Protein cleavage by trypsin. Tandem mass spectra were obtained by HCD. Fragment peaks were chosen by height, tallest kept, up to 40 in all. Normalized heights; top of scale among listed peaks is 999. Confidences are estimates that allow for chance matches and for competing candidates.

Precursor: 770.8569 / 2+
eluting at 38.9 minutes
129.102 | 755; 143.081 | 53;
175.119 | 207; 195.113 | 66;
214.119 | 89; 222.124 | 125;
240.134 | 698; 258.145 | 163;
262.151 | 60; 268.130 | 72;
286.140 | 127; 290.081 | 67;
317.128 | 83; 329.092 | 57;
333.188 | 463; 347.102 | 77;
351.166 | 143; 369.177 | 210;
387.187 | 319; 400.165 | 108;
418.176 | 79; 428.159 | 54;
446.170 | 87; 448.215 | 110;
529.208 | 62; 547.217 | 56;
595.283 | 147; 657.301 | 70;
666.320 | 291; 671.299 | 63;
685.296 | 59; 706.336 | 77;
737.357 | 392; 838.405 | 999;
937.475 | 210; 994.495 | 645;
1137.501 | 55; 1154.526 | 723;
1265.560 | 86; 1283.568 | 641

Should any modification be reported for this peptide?
Yes, it is modified: carbamidomethylation on C4.

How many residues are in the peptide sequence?
14 residues.

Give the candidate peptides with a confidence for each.
1. EKEC(+57.02)GVTAAFDASR (confidence 99%)

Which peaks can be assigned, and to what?
143.08 (internal-AA), 175.12 (y1), 240.13 (b2-H2O), 258.15 (b2), 262.15 (y2), 290.08 (internal-EC(+57.02)), 317.13 (internal-C(+57.02)GV), 329.09 (internal-EC(+57.02)G-H2O), 333.19 (y3), 347.10 (internal-EC(+57.02)G), 387.19 (b3), 400.17 (internal-KEC(+57.02)-H2O), 418.18 (internal-KEC(+57.02)), 446.17 (internal-EC(+57.02)GV), 448.22 (y4), 529.21 (b4-H2O), 547.22 (b4), 595.28 (y5), 666.32 (y6), 685.30 (b6-H2O), 706.34 (y13^2), 737.36 (y7), 838.41 (y8), 937.48 (y9), 994.50 (y10), 1137.50 (y11-NH3), 1154.53 (y11), 1265.56 (y12-H2O), 1283.57 (y12)

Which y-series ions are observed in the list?
y1, y2, y3, y4, y5, y6, y7, y8, y9, y10, y11, y12 and y13.

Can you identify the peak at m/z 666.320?
The peak at m/z 666.320 is the ion y6, which here means the last 6 residues (AFDASR), charge 1+.

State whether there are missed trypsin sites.
Count: 1. Location: after K2.